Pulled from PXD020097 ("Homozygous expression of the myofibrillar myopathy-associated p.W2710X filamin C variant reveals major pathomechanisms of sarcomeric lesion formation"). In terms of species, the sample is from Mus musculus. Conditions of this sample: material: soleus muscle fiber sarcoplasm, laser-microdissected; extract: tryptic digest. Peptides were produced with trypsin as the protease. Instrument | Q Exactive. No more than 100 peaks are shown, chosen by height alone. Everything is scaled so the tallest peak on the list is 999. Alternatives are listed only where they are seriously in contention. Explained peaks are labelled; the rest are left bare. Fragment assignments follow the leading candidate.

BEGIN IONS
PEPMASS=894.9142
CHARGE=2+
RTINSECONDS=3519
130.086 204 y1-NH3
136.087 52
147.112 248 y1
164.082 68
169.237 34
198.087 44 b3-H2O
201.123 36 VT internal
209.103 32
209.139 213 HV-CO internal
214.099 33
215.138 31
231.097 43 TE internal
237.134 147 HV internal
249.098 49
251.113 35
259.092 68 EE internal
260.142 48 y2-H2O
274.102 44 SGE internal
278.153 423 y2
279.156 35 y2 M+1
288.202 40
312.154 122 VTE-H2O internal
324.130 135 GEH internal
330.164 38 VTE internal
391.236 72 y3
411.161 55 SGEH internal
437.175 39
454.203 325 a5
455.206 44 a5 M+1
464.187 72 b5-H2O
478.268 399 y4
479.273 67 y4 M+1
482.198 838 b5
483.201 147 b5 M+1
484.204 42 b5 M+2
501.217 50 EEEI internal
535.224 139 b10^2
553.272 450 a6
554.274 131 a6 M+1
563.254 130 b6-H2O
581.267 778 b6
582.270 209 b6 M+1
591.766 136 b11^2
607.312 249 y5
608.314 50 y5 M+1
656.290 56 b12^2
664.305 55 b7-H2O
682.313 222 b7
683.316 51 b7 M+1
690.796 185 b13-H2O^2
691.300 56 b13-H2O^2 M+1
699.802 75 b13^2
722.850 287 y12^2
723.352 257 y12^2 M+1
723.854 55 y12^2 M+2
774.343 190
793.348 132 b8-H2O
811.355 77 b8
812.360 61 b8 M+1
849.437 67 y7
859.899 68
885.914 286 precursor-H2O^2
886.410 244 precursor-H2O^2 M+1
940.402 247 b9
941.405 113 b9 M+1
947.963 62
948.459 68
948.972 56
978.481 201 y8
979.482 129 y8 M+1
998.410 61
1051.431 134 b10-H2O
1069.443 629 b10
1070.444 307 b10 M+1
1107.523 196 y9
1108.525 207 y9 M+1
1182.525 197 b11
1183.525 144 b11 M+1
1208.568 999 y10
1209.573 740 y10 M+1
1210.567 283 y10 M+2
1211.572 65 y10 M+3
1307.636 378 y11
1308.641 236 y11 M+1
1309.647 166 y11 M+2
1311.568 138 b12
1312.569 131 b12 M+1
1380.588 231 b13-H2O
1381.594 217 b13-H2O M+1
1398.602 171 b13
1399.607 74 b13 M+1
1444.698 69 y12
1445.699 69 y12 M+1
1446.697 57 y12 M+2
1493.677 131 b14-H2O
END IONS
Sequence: ASGEHVTEEEIESLMK
How sure: 90%
Other contenders: none
Modified residues: none
Elemental formula: C74H121N19O30S
Precursor mass error: -6.1 ppm
Explained intensity: 94%
Cleavages seen: 12 of 15
Observed mass: 1787.814 Da